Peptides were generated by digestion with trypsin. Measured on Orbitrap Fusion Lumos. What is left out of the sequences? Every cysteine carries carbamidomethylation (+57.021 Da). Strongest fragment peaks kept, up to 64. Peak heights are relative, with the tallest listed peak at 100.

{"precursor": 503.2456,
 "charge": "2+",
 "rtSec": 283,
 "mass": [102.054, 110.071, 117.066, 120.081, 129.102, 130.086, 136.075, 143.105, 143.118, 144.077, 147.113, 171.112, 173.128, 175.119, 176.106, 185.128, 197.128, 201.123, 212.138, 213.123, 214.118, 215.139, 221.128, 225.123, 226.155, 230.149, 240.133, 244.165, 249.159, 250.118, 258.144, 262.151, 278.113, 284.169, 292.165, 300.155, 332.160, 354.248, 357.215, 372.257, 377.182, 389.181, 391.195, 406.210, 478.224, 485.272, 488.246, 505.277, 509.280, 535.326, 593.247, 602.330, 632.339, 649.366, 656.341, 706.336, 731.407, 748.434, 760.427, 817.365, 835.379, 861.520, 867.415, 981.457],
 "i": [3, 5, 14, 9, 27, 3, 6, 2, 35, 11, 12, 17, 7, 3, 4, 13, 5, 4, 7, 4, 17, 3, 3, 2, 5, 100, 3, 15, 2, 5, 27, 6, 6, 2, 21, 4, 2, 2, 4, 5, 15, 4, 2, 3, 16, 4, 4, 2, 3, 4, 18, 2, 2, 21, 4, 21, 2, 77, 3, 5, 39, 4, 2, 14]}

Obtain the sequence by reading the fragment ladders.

The precursor is at m/z 503.2456, its charge is 2+, and its neutral mass is 1004.477 Da.

y series | from C-terminus | start H2O + H+ (19.018):
y1 175.119: +156.101 = R
y2 262.151: +87.032 = S
y3 391.195: +129.044 = E
y4 478.224: +87.029 = S
y5 593.247: +115.023 = D
y6 706.336: +113.089 = L/I
y7 835.379: +129.043 = E
Final y -> MH+: 170.10 = a gap that may be A + V, or G + L/I (this step gives no order)

From a start of one proton (1.007), the b ions read from the N-terminal end:
b2 171.112: +170.105 = a gap that may be A + V, or G + L/I (this step gives no order)
b3 300.155: +129.043 = E

Sequence with mass gaps: {170.105}ELDSESR. L = Leu or Ile.

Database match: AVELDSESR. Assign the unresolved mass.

170.105 = AV (calculated 170.106)
Whole peptide: calculated 1004.477 Da, measured 1004.477.

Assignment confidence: confident
What each peak is:
175.119  y1
262.151  y2
391.195  y3
478.224  y4
593.247  y5
706.336  y6
835.379  y7
171.112  b2
300.155  b3
817.365  y7-H2O
143.118  a2
102.054  immonium E